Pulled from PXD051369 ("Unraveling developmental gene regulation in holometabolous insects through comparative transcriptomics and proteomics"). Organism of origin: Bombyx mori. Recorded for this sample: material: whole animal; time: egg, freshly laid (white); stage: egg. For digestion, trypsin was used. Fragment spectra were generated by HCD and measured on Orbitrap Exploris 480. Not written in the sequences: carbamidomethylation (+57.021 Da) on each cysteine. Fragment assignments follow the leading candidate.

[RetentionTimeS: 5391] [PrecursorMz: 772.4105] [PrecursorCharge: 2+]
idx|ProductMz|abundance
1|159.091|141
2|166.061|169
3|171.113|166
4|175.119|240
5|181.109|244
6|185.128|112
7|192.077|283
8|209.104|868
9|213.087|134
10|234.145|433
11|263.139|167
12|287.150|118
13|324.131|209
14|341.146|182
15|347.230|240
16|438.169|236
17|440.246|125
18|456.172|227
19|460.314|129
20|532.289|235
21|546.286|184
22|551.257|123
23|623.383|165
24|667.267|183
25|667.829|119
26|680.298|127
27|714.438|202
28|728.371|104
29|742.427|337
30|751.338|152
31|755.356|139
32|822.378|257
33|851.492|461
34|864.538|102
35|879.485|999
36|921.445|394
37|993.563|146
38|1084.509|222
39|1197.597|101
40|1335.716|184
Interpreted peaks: y2 = 234.145; y3 = 347.230; y4 = 460.314; y5 = 623.383; y9 = 993.563; y12 = 1335.716; b2 = 209.104; b3 = 324.131; b4 = 438.169; b5 = 551.257; b6 = 680.298; b7 = 751.338; b8 = 822.378; b9 = 921.445; b10 = 1084.509; b11 = 1197.597; a2 = 181.109; internal AV = 171.113; internal VY = 263.139
Assignment: AHDNLEAAVYILSK
Reliability: confident, 99%
Mods: none
Calculated mass: 1542.8042 Da
Backbone bonds with an ion: 11 of 13
Taxon: Bombyx mori
Neutral mass: 1542.806 Da
Order not shown by the fragments: A1-H2, S13-K14